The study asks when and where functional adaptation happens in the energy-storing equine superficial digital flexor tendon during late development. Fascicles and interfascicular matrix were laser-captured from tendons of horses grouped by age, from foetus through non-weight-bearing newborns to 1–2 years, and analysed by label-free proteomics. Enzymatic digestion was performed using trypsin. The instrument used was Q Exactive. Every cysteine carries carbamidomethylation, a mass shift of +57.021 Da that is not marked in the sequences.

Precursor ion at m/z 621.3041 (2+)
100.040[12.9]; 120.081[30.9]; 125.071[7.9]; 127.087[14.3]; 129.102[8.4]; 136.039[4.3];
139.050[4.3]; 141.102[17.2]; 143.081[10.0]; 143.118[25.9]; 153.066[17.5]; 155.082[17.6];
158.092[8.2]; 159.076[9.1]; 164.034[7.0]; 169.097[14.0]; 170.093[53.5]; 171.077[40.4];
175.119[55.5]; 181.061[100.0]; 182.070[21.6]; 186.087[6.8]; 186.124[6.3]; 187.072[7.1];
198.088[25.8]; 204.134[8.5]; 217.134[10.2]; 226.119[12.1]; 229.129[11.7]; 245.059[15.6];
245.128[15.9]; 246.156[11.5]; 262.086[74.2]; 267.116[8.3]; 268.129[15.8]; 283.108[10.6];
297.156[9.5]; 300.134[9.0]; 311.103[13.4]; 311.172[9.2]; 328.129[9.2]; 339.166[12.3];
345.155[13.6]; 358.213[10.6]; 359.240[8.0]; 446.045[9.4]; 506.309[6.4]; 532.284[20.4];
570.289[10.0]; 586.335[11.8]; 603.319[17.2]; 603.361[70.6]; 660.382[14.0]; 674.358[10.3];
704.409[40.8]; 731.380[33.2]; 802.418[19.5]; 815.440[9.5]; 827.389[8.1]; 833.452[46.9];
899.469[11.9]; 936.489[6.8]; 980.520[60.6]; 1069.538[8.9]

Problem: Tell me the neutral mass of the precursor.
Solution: It comes to 1240.594 Da, via (m/z − 1.00728) × 2.

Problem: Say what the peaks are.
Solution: 120.081 is F immonium, 158.092 is y1-17, 175.119 is y1, 198.088 is b2-64, 229.129 is y2-17, 245.059 is b2-17, 246.156 is y2, 262.086 is b2, 345.155 is b3-64, 358.213 is internal-PFL, 359.240 is y3, 506.309 is y4, 586.335 is y5-17, 603.361 is y5, 704.409 is y6, 815.440 is y7-18, 833.452 is y7, 980.520 is y8

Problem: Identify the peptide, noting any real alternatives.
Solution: NM[+15.9949]FETPFLAR [99%]

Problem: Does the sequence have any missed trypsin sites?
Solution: It has none.

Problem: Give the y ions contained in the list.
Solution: y1, y2, y3, y4, y5, y6, y7 and y8.

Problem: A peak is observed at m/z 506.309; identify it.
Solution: At m/z 506.309 the ion is y4, which denotes the last 4 residues (FLAR), charge 1+.